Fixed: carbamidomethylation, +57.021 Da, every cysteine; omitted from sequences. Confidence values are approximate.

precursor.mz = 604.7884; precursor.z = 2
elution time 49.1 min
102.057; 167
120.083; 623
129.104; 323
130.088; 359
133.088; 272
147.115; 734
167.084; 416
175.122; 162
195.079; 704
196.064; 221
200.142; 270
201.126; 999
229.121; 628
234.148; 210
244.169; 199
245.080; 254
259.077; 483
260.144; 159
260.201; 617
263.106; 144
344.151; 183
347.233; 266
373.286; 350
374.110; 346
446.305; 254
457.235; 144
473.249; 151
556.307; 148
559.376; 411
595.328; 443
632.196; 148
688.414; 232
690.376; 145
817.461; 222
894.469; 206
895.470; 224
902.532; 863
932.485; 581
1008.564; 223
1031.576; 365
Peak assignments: {"y1": 147.115, "y2": 260.201, "y7": 932.485, "b2-H2O": 259.077, "y1-NH3": 130.088, "y3": 373.286, "b3-H2O": 374.110, "y1-H2O": 129.104, "y5": 688.414, "y6": 817.461, "a1": 102.057, "b5-H2O": 632.196}
Hits:
- EM(ox)DEEWLLK: 0.99
Modifications: oxidation on M2 | Elemental formula: C53H81N11O19S | Theoretical neutral mass: 1207.5431 Da | Error: +15.8 ppm | Explained intensity: 33% | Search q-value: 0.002 | From protein: Pyruvate dehydrogenase E1 component subunit alpha (pdhA, A0A1D2LH44) | Organism: Brochothrix thermosphacta | Stretches of unproven order: E1-M2, E5-W6

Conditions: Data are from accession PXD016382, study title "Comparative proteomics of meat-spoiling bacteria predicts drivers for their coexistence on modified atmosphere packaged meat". The sample: material: bacterial cells; medium: meat simulation medium; time: exponential growth phase. Digest: trypsin. Mass spectrometer: Q Exactive HF-X. Fragmentation method: HCD.